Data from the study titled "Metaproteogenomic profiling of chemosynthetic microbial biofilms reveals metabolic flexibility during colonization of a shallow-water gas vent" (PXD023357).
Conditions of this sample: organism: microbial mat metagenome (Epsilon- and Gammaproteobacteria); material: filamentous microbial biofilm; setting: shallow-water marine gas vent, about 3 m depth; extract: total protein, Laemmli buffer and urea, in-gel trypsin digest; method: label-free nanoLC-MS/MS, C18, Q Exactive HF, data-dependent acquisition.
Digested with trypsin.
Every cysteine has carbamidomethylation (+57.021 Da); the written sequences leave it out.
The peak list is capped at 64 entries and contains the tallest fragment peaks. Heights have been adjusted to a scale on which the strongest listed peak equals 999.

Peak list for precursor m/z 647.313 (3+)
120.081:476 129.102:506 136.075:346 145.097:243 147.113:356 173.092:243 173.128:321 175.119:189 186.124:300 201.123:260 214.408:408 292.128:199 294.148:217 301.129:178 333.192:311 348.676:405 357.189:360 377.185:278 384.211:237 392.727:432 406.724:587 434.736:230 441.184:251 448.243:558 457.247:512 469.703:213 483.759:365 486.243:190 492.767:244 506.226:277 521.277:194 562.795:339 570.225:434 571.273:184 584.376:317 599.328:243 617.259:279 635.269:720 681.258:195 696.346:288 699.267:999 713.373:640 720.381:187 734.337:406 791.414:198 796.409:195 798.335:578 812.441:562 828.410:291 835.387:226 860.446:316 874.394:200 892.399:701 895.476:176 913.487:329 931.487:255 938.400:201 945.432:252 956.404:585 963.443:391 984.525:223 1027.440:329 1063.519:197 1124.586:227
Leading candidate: KGHYLNVTAGTVEEM[+15.9949]M[+15.9949]K, probability 99%
Matched intensity: 72%; Cleavages seen: 14 of 16; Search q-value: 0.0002; Measured neutral mass: 1938.917 Da
Annotated peaks: {"y1": 147.113, "y2": 294.148, "y3": 441.184, "y4": 570.225, "y5": 699.267, "y6": 798.335, "y8": 956.404, "y9": 1027.440, "b2": 186.124, "b4": 486.243, "b5": 599.328, "b6": 713.373, "b6^2+": 357.189, "b7": 812.441, "b7^2+": 406.724, "b8": 913.487, "b8^2+": 457.247, "b9": 984.525, "b9^2+": 492.767, "b10^2+": 521.277, "y1-H2O": 129.102, "y3-CH4SO": 377.185, "y4-CH4SO": 506.226, "y5-CH4SO": 635.269, "y5-H2O": 681.258, "y6-CH4SO": 734.337, "y7-CH4SO": 835.387, "y8-H2O": 938.400, "y8-H2O^2+": 469.703, "y9-CH4SO": 963.443, "b6-NH3": 696.346, "b6-NH3^2+": 348.676, "b8-H2O": 895.476, "b8-H2O^2+": 448.243, "b9-H2O^2+": 483.759, "b11-H2O": 1124.586, "b11-H2O^2+": 562.795, "internal TA-CO": 145.097, "internal TA": 173.092, "internal VT-CO": 173.128, "internal VT": 201.123, "internal HY": 301.129, "imm(Y)": 136.075}